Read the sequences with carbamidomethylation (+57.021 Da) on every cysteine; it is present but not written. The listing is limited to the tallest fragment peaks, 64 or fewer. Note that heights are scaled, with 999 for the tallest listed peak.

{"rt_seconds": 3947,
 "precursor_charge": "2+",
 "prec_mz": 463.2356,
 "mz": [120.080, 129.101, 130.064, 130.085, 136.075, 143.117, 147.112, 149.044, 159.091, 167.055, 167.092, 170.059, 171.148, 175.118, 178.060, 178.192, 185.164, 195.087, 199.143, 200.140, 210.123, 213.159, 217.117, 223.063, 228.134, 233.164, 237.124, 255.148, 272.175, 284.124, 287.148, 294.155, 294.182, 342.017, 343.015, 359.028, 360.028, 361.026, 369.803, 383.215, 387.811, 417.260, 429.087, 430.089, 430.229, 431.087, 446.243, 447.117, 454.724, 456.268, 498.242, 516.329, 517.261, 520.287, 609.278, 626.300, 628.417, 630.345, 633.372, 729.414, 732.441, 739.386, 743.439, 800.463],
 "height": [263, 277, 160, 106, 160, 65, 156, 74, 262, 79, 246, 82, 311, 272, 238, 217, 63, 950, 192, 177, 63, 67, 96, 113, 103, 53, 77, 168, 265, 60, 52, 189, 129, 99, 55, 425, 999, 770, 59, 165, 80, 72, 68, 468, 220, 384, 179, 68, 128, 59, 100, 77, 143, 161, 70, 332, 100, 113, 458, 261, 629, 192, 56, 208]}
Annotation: 175.118 (y1 +R), 383.215 (y3 +AH), 498.242 (y4 +D), 626.300 (y5 +Q), 739.386 (y6 +L), 609.278 (y5-NH3), 272.175 (a2), 454.724 (precursor-NH3++), 159.091 (W immonium)
What it could be:
1) WLQDAHR: 85%
Modifications: none; Error: +0.1 ppm; Intensity explained: 14%; Backbone bonds with an ion: 5 of 6; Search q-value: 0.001; Source protein: Spectrin beta chain, erythrocytic (SPTB, P11277); Protein's organism: Homo sapiens

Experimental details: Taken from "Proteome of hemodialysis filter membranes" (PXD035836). Sample origin: Homo sapiens. Conditions of this sample: material: hemodialysis membrane eluate; clinical group: end stage renal disease; treatment: hemodialysis; extract: chaotropic buffer elution; method: Orbitrap Fusion Lumos. The protease used was trypsin. Spectra were acquired by HCD fragmentation.